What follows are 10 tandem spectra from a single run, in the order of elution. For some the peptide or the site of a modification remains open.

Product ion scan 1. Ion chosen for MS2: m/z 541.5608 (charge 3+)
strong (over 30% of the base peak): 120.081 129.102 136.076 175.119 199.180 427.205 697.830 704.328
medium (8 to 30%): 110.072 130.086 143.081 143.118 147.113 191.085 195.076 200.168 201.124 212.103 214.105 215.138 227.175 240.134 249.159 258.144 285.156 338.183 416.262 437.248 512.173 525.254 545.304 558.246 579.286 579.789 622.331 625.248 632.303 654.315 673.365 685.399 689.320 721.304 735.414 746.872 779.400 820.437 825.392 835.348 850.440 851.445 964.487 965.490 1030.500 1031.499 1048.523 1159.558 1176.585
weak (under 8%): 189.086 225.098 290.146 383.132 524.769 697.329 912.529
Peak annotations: 110.072 immonium H | 136.076 immonium Y | 175.119 y1 | 214.105 y3++ | 290.146 y2 | 383.132 b3 | 427.205 y3 | 512.173 b4 | 558.246 y4 | 625.248 b5 | 721.304 y5 | 835.348 y6
Proposed peptide: [+43.0058]-DSHEIYNYMHDR
Confidence: about even, 60%
Precursor neutral mass: 1621.661 Da

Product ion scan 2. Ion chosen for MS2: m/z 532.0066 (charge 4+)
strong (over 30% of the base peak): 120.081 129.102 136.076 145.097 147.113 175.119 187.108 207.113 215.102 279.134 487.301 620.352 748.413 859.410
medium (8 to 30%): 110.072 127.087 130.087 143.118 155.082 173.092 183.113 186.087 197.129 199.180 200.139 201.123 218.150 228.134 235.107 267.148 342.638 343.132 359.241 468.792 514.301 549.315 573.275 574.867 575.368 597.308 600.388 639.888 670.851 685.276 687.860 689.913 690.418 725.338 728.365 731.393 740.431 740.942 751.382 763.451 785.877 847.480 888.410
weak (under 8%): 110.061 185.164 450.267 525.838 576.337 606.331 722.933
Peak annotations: 110.072 immonium H | 120.081 immonium F | 129.102 y1-H2O | 130.087 y1-NH3 | 145.097 a2 | 147.113 y1 | 155.082 b2-H2O | 173.092 b2 | 200.139 y2-H2O | 201.123 y2-NH3 | 218.150 y2 | 573.275 y15+++ | 576.337 y6 | 606.331 y11++ | 670.851 y12++ | 728.365 y13++ | 785.877 y14++ | 859.410 y15++
Proposed peptide: ATSFFDDEHDRNLASSLAK with an M+1 precursor
Confidence: almost certain, 99%
Molecular formula: C91H138N26O33; Precursor neutral mass: 2123.997 Da (M+1 peak); Stretches of unproven order: A1-T2, S3-F4, H9-L13, A14-L17

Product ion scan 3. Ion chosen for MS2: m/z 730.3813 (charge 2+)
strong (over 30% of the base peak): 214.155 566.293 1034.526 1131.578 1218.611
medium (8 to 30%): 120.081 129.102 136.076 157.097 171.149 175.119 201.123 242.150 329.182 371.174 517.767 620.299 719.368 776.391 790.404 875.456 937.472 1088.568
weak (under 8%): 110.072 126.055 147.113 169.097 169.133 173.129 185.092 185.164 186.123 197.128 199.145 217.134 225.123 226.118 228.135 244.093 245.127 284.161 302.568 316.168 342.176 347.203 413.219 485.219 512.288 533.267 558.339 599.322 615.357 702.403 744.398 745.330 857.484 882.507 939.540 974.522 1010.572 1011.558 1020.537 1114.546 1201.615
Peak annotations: 175.119 y1 | 371.174 b3 | 485.219 b4 | 719.368 y7 | 776.391 y8 | 875.456 y9 | 974.522 y10 | 1088.568 y11
Proposed peptide: C[+57.0215]PINVVGEVTGTGR with an M+1 precursor
Confidence: about even, 55%
Precursor neutral mass: 1458.748 Da (M+1 peak)

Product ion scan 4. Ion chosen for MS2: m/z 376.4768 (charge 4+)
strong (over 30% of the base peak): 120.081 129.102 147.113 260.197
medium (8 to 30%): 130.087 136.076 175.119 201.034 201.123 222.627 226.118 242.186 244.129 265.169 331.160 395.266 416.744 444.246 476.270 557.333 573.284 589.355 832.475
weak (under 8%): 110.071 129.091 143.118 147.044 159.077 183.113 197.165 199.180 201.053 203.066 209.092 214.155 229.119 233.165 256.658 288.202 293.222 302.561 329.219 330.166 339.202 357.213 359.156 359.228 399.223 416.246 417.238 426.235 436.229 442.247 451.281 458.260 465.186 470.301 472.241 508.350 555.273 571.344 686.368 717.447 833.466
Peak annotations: 129.102 y1-H2O | 130.087 y1-NH3 | 147.113 y1 | 222.627 b4++ | 242.186 b2 | 260.197 y2 | 329.219 b3 | 330.166 internal LTD | 331.160 internal KSD | 357.213 y3-H2O | 359.228 y6++ | 416.744 y7++ | 426.235 b4-H2O | 444.246 b4 | 458.260 y4-H2O | 476.270 y4 | 557.333 b5 | 571.344 y5-H2O | 589.355 y5 | 717.447 y6 | 832.475 y7
Proposed peptide: LKSDIIDKLTDLK with an M+1 precursor
Confidence: almost certain, 99%
Molecular formula: C67H120N16O22; Precursor neutral mass: 1501.878 Da (M+1 peak); Stretches of unproven order: L1-K2, T10-D11

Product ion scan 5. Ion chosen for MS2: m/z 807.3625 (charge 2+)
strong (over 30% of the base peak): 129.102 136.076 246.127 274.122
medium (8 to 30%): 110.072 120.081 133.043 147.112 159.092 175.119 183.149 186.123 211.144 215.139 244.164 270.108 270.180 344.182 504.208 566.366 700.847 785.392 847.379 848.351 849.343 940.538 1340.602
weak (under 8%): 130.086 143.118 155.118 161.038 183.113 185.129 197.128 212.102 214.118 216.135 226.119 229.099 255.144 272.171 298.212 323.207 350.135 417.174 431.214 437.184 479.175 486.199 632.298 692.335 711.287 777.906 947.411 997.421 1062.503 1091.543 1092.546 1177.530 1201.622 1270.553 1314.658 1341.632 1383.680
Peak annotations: 120.081 immonium F | 133.043 a1 | 136.076 immonium Y | 183.149 internal PI-CO | 211.144 internal PI | 216.135 internal SK | 246.127 a2 | 270.108 internal PD[+57.0215] | 274.122 b2 | 344.182 y3 | 417.174 internal PD[+57.0215]F | 431.214 y4 | 437.184 b3 | 504.208 internal PD[+57.0215]FS | 847.379 y7 | 1062.503 y9 | 1177.530 y10 | 1270.553 b10 | 1340.602 y11
Proposed peptide: C[+57.0215]IYDSKPD[+57.0215]FSPID
Confidence: more likely than not, 70%
Precursor neutral mass: 1612.710 Da

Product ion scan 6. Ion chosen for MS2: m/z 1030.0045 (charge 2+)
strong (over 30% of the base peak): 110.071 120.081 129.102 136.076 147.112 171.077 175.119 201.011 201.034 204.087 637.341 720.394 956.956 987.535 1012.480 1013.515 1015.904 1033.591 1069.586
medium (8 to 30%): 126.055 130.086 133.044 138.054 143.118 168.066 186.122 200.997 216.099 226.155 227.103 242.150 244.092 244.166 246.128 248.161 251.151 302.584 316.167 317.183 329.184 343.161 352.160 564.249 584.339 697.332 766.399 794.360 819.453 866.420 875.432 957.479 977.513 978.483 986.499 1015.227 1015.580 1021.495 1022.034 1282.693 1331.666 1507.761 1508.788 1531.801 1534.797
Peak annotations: 120.081 immonium F | 129.102 y1-H2O | 130.086 y1-NH3 | 133.044 immonium C(cam) | 147.112 y1 | 248.161 y2 | 720.394 y7 | 819.453 y8 | 1015.580 y10-H2O | 1033.591 y10 | 1507.761 y15
Proposed peptide: MTGGGFGGC[+57.0215]TVTLVNSTAVTK with an M+1 precursor
Confidence: highly likely, 90%
Molecular formula: C86H144N24O30S2; Precursor neutral mass: 2057.994 Da (M+1 peak); Stretches of unproven order: M1-F6, G7-V11, T12-L13, N15-V19

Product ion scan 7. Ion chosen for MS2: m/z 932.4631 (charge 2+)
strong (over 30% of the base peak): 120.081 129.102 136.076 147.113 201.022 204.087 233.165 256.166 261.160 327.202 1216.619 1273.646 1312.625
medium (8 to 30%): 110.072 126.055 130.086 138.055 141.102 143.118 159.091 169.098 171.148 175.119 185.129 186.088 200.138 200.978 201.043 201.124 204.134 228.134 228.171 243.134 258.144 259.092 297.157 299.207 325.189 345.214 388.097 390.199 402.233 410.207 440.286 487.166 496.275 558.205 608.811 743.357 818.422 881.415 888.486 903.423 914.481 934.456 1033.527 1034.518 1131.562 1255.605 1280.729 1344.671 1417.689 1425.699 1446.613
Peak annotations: 120.081 immonium F | 129.102 y1-H2O | 130.086 y1-NH3 | 147.113 y1 | 159.091 immonium W | 233.165 a2 | 258.144 y2-H2O | 261.160 b2 | 390.199 b3 | 608.811 y10++ | 1216.619 y10 | 1273.646 y11 | 1344.671 y12
Proposed peptide: FLEEAGPSVDWDKIEK with an M+1 precursor
Confidence: highly likely, 90%
Molecular formula: C85H127N19O28; Precursor neutral mass: 1862.912 Da (M+1 peak); Stretches of unproven order: F1-L2, P7-E15

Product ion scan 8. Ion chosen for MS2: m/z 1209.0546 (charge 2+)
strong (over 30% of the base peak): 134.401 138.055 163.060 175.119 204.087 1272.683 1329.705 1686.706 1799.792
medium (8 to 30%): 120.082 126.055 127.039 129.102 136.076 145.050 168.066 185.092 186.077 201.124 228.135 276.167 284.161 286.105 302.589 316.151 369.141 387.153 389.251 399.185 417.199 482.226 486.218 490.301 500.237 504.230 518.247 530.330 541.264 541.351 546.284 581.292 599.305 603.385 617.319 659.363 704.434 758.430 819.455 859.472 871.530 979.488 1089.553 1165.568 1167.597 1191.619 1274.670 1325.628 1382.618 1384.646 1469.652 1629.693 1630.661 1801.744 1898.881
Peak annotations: 175.119 y1 | 201.124 b2 | 276.167 y2 | 316.151 b3 | 389.251 y3 | 399.185 b4-H2O | 417.199 b4 | 490.301 y4 | 500.237 b5-H2O | 518.247 b5 | 599.305 b6-H2O | 603.385 y5 | 617.319 b6 | 704.434 y6 | 819.455 y7 | 979.488 y8 | 1165.568 y9 | 1382.618 y11 | 1469.652 y12 | 1629.693 y13 | 1686.706 y14 | 1799.792 y15
Proposed peptide: LSDTTVLGC[+57.0215]SGC[+57.0215]WC[+57.0215]DTLTLTR with an M+1 precursor
Confidence: almost certain, 99%
Molecular formula: C99H162N28O36S3; Precursor neutral mass: 2416.095 Da (M+1 peak); Stretches of unproven order: L1-S2, G11-C12

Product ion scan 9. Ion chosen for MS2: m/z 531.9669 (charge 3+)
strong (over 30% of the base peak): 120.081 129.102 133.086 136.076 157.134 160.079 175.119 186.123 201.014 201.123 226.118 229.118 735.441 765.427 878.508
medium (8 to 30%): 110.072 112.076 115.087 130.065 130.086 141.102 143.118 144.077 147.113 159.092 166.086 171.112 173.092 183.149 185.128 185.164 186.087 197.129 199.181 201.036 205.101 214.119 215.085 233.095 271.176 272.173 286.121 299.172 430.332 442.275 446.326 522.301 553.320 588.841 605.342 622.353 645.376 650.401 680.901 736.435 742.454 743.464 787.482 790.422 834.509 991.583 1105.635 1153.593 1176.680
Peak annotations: 120.081 immonium F | 175.119 y1 | 205.101 a2 | 215.085 b2-H2O | 233.095 b2 | 286.121 b3-H2O | 299.172 internal LAN | 522.301 y4 | 553.320 y9++ | 588.841 y10++ | 645.376 y11++ | 650.401 y5 | 680.901 y12++ | 765.427 y6 | 878.508 y7 | 991.583 y8 | 1105.635 y9 | 1176.680 y10
Proposed peptide: MTALANLLDKFTVR with an M+1 precursor
Confidence: almost certain, 99%
Molecular formula: C71H121N19O20S; Precursor neutral mass: 1592.879 Da (M+1 peak); Stretches of unproven order: M1-T2, F11-V13

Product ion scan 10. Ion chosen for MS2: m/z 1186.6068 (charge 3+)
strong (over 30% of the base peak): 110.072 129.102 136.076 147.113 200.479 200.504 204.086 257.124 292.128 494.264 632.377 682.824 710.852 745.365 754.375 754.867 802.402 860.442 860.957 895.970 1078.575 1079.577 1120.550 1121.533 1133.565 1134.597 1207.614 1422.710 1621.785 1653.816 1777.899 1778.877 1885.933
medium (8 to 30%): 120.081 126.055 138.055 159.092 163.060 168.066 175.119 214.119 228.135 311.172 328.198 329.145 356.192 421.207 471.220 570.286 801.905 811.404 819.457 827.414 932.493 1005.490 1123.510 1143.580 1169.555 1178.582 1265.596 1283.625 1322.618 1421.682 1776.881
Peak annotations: 110.072 immonium H | 129.102 y1-H2O | 136.076 immonium Y | 147.113 y1 | 159.092 immonium W | 710.852 b13++ | 745.365 b14-H2O++ | 754.375 b14++ | 801.905 b15-H2O++ | 802.402 b15-NH3++ | 827.414 y13++ | 860.442 b16++ | 895.970 b17++ | 1283.625 b12 | 1653.816 y13
Proposed peptide: IDLHSYNANVGVHSIVAIPYEDWSLDYIKPK with an M+1 precursor
Confidence: about even, 60%
Precursor neutral mass: 3556.799 Da (M+1 peak)

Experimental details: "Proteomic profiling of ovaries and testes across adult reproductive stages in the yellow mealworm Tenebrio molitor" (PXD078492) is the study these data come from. Source species: Tenebrio molitor. The sample: material: ovary; time: 1 days post-eclosion. Proteolysis was carried out with trypsin. The fragmentation method was HCD, and the measurements were made on Q Exactive HF.